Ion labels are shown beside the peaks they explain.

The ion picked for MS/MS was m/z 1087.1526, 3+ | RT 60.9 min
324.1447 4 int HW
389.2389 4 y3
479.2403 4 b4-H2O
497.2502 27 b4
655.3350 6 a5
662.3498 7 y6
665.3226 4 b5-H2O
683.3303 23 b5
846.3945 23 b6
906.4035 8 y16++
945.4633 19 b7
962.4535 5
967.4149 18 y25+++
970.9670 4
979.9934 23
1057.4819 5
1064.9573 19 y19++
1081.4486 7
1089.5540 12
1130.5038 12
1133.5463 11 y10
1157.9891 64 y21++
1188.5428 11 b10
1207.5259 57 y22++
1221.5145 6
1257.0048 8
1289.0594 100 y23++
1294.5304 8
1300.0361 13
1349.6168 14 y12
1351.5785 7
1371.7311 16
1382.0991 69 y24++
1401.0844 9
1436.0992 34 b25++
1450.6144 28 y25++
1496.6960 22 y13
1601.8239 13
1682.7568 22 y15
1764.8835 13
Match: [+42.0106]-AFVHWYVGEGMEEGEFSEAREDMAALEK
Assignment confidence: 85%
Also possible: another sequence or form (confidence 15%)
Chemical formula: C144H207N35O48S2
Monoisotopic mass: 3258.4274 Da
Order taken from the database: A1-V3, G8-E9, M11-E12, G14-E15, S17-E18, A19-D22, M23-A25, L26-K28

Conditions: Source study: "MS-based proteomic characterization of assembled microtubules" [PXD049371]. Organism of origin: Bos taurus. The study examines whether GDP-tubulin can assemble into microtubules. Proteomics compares the protein content of tubulin purified from bovine brain (Total) with microtubules grown from stable GMPCPP seeds in the presence of GDP-tubulin or GTP-tubulin. The sample: material: purified brain tubulin; treatment: none (purified tubulin). Digestion of the proteins employed trypsin. MS instrument: Q Exactive HF.